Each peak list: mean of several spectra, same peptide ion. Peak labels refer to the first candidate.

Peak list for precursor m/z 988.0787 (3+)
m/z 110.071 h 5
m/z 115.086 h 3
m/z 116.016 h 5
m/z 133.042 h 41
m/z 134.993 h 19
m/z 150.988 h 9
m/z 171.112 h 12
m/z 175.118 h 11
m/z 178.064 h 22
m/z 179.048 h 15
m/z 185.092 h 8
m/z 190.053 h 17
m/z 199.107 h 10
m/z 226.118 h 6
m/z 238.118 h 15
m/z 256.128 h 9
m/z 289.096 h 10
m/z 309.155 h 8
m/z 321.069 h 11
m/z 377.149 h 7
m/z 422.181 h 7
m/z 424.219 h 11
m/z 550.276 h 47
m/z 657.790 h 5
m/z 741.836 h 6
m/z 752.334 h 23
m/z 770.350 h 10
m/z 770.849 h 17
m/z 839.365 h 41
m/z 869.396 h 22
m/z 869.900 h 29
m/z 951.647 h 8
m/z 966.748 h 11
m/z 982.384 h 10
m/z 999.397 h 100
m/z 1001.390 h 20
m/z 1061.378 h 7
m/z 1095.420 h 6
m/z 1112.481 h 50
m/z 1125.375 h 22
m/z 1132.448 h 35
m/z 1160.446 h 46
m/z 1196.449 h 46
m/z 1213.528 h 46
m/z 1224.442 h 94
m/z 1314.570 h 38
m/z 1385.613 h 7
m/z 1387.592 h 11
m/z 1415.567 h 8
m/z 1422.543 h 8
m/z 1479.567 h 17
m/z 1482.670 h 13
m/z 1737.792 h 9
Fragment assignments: y1+ = 175.118; y3+ = 422.181; y4+ = 550.276; y6+ = 752.334; y7+ = 839.365; y8+ = 999.397; y9+ = 1112.481; y10+ = 1213.528; y11+ = 1314.570; y11++ = 657.790; y12+ = 1385.613; y13+ = 1482.670; y13++ = 741.836; y14++ = 770.350; y16+ = 1737.792; y16++ = 869.396; int. PT-CO = 171.112; int. PT = 199.107; int. GPA = 226.118; int. PTG-H2O = 238.118; int. PTG = 256.128; int. C[Carbamidomethyl]C[Carbamidomethyl] = 321.069; int. PTGPA = 424.219; immonium C(cam) = 133.042; y14++ isotope = 770.849; y16++ isotope = 869.900
Sequence: [Acetyl]-DC[Carbamidomethyl]C[Carbamidomethyl]ASRSC[Carbamidomethyl]SVPTGPATTIC[Carbamidomethyl]SSDKSC[Carbamidomethyl]R, high, 99%
Modifications: acetylation on the N-terminus, carbamidomethylation on C2, carbamidomethylation on C3, carbamidomethylation on C8, carbamidomethylation on C19 and carbamidomethylation on C25 | Formula: C112H188N38O46S5 | Calculated mass: 2961.2143 Da | Intensity explained: 55% | Backbone bonds with an ion: 13 of 25 | Order not shown by the fragments: D1-V10, P11-T12, S21-D22, S24-C25

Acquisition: Organism of origin: Homo sapiens. Ions fragmented via HCD.